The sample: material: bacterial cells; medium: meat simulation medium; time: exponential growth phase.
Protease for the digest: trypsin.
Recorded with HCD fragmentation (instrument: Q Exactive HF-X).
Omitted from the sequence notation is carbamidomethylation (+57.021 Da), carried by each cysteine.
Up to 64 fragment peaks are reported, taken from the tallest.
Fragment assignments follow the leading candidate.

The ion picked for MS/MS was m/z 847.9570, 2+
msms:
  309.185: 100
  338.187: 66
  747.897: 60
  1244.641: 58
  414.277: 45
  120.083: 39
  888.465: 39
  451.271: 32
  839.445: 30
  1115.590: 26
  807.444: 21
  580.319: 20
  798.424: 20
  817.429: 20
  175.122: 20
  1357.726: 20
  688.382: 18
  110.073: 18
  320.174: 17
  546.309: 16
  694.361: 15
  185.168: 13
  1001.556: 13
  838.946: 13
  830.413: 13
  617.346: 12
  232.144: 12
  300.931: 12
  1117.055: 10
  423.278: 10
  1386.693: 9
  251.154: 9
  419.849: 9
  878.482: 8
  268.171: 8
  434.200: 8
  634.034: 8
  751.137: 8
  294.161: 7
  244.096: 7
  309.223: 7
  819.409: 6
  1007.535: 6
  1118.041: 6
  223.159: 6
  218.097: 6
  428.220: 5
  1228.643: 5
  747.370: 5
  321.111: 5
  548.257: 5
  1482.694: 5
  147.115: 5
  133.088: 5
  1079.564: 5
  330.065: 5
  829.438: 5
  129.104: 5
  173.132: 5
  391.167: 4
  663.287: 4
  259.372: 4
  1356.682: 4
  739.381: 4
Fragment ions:
m/z 110.073: immonium H
m/z 173.132: a2
m/z 175.122: y1
m/z 223.159: int HI-CO
m/z 232.144: y2
m/z 244.096: int EN
m/z 251.154: int HI
m/z 320.174: b3-H2O
m/z 338.187: b3
m/z 423.278: a4
m/z 428.220: int ENLA
m/z 451.271: b4
m/z 546.309: y5
m/z 580.319: b5
m/z 617.346: y6
m/z 688.382: y7
m/z 694.361: b6
m/z 739.381: y14-NH3++
m/z 747.897: y14++
m/z 798.424: y15++
m/z 807.444: b7
m/z 817.429: y8
m/z 838.946: prec-H2O++
m/z 839.445: prec-NH3++
m/z 878.482: b8
m/z 888.465: y9
m/z 1001.556: y10
m/z 1007.535: b9
m/z 1115.590: y11
m/z 1244.641: y12
m/z 1357.726: y13
Call: VTHIENLAEAASNIGR
Match confidence: firm, 99%
PTMs: none; Theoretical neutral mass: 1693.8747 Da; Precursor mass error: +14.6 ppm; Bond coverage: 13 of 15; Order not shown by the fragments: S12-I14